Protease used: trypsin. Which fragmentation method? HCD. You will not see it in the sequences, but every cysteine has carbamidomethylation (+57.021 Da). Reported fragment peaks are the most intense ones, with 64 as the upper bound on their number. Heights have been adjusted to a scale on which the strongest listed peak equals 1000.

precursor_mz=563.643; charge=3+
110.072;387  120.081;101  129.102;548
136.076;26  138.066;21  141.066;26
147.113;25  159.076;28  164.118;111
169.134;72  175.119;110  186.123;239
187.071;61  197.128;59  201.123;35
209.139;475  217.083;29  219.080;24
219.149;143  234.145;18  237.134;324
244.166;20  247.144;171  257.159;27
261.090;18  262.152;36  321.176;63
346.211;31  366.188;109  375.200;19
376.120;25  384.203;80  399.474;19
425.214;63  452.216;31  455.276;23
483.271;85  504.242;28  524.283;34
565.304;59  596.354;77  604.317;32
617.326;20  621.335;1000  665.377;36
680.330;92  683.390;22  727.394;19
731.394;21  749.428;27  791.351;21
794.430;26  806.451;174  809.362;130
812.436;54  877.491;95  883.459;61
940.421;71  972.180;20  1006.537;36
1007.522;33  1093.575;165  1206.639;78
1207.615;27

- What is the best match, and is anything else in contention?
  * HVFVLSEAGKPVYSR, almost certain

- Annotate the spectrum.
  175.119 y1 | 262.152 y2 | 425.214 y3 | 524.283 y4 | 621.335 y5 | 749.428 y6 | 806.451 y7 | 877.491 y8 | 1006.537 y9 | 1093.575 y10 | 1206.639 y11 | 237.134 b2 | 384.203 b3 | 483.271 b4 | 596.354 b5 | 683.390 b6 | 812.436 b7 | 883.459 b8 | 604.317 y5-NH3 | 366.188 b3-H2O | 665.377 b6-H2O | 794.430 b7-H2O | 209.139 a2 | 455.276 a4 | 169.134 internal PV-CO | 186.123 internal GK | 197.128 internal PV | 201.123 internal LS | 217.083 internal SE | 219.149 internal VF-CO | 247.144 internal VF | 257.159 internal AGK | 346.211 internal VFV | 110.072 immonium H | 120.081 immonium F | 136.076 immonium Y

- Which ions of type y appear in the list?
  y1, y2, y3, y4, y5, y6, y7, y8, y9, y10 and y11.

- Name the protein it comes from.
  Vacuolar fusion protein MON1 homolog A (MON1A, Q86VX9), residues 254 to 268.

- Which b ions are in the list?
  b2, b3, b4, b5, b6, b7 and b8.